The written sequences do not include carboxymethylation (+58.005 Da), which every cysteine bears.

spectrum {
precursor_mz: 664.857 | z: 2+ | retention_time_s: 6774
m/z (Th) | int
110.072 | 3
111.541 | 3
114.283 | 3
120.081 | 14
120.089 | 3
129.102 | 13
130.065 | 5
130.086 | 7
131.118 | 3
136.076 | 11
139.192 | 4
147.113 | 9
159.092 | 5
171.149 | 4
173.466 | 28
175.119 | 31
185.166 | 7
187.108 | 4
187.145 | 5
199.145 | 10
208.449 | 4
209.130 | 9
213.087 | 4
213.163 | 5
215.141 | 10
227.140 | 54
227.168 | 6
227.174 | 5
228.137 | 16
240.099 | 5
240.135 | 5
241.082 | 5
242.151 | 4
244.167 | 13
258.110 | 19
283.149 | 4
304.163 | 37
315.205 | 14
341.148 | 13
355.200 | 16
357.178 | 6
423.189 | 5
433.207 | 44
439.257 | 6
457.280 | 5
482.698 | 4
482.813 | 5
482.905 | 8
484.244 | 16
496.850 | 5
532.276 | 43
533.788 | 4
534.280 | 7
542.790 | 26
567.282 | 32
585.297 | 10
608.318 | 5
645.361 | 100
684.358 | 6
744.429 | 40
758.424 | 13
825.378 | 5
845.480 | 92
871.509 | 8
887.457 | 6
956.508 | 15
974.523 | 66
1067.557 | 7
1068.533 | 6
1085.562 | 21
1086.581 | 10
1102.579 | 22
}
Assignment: [+27.9949]-VVQETVLVEER (prob. 90%)
Modified residues: formylation on the N-terminus | Formula: C57H97N15O21 | Calculated mass: 1327.6983 Da | Protein: Band 4.1-like protein 3 (EPB41L3, Q9Y2J2) | Location: 851-861 | Taxon: Homo sapiens | Precursor neutral mass: 1327.699 Da
Fragment matches: 175.119 y1+, 185.166 VL-CO internal, 199.145 a2+, 209.130 b2-H2O+, 213.163 VL internal, 227.140 b2+, 228.137 VQ internal, 240.099 QE-H2O internal, 258.110 QE internal, 304.163 y2+, 355.200 b3+, 357.178 VQE internal, 433.207 y3+, 484.244 b4+, 532.276 y4+, 542.790 y9-H2O++, 567.282 b5-H2O+, 585.297 b5+, 645.361 y5+, 684.358 b6+, 744.429 y6+, 845.480 y7+, 956.508 y8-H2O+, 974.523 y8+, 1085.562 y9-NH3+, 1102.579 y9+

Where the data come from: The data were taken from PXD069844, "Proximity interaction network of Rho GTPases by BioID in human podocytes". The sample was obtained from Homo sapiens. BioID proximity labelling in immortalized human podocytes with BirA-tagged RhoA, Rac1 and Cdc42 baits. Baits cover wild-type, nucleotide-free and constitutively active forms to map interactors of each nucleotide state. Cleavage enzyme: trypsin. The mass spectrometer used for acquisition was Orbitrap Fusion.